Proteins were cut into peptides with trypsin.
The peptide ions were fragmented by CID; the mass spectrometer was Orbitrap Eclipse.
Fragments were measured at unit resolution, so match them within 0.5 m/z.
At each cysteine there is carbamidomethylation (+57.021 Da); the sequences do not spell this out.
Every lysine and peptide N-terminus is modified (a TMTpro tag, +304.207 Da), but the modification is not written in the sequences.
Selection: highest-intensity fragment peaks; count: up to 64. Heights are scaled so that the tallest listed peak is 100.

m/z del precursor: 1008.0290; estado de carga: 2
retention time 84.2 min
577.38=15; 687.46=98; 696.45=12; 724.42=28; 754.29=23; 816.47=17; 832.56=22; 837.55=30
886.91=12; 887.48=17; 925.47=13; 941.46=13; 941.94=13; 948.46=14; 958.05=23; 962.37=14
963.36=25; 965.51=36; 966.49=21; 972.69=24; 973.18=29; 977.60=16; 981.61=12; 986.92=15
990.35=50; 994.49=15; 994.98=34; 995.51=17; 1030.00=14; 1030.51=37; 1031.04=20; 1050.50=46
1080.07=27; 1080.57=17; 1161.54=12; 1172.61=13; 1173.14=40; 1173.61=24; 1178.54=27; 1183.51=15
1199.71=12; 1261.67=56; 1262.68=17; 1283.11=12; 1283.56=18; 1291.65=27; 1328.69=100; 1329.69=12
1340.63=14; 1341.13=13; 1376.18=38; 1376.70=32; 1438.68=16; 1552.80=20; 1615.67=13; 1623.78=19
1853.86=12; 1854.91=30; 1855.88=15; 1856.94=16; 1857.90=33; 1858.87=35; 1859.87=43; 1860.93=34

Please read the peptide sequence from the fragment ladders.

The neutral mass calculated from the precursor m/z 1008.0290 and charge 2+ is 2014.043 Da.

y series read C-terminus first; origin at water plus a proton (19.018):
y(n) 687.46: +668.44 = an unresolved gap
y(n) 816.47: +129.01 = E
y(n) 963.36: +146.89 = F
y(n) 1050.50: +87.14 = S
y(n) 1178.54: +128.04 = Q
y(n) 1291.65: +113.11 = L/I
y(n) 1438.68: +147.03 = F
y(n) 1552.80: +114.12 = N
y(n) 1623.78: +70.98 = A
Remaining mass between the last y ion and MH+: 391.27 = S with the terminal +304.21

b-ion series, N-terminus onward, starting at 1.007 (a proton):
b(n) 577.38: +576.37 = an unresolved gap
b(n) 724.42: +147.04 = F
b(n) 837.55: +113.13 = L/I
b(n) 965.51: +127.96 = Q
b(n) 1199.71: +234.20 = possibly A + Y, or F + S, or H + P, or M(+15.99) + S
b(n) 1328.69: +128.98 = E
From the last b ion to the whole peptide (MH+ - H2O): 668.35 = an unresolved gap

Sequence with mass gaps: SANFLQSFE{668.44}. Read L as L or I.

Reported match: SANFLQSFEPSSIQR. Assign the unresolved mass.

668.44: PSSIQR, 668.361 by calculation
Total: 2014.044 Da calculated, 2014.043 Da from the precursor.

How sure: 0.99
Peak assignments: y6 (687.46) | y7 (816.47) | y8 (963.36) | y9 (1050.50) | y10 (1178.54) | y11 (1291.65) | y12 (1438.68) | y13 (1552.80) | y14 (1623.78) | b3 (577.38) | b4 (724.42) | b5 (837.55) | b6 (965.51) | b8 (1199.71) | b9 (1328.69) | y10-NH3 (1161.54) | b6-NH3 (948.46) | a4 (696.45) | b6 isotope (966.49) | b9 isotope (1329.69)